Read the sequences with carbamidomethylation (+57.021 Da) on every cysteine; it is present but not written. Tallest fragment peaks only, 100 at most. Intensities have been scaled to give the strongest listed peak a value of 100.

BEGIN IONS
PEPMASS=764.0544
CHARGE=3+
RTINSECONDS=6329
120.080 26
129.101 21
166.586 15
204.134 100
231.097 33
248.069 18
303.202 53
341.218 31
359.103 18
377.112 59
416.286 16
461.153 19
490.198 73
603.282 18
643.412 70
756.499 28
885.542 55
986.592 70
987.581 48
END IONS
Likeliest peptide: CSEILQTEDDLTEIVQLVGK
Estimated confidence: 99%
Alternative assignments: -
Mods: only the fixed ones
Monoisotopic mass: 2289.1410 Da
Mass error: +0.2 ppm
Matched intensity: 88%
Cleavages seen: 11 of 19
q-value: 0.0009
Observed mass: 2289.141 Da
Order not fixed by the main ion series: C1-S2, Q6-L11, V15-Q16, G19-K20
Peak identities: 129.101 = y_1-H2O | 204.134 = y_2 | 231.097 = TE internal | 248.069 = b_2 | 303.202 = y_3 | 341.218 = IVQ internal | 359.103 = b_3-H2O | 377.112 = b_3 | 416.286 = y_4 | 461.153 = TEDD internal | 490.198 = b_4 | 603.282 = b_5 | 643.412 = y_6 | 756.499 = y_7 | 885.542 = y_8 | 986.592 = y_9

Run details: Proteolytic enzyme: trypsin. Measurements were performed with Q Exactive Plus as the instrument.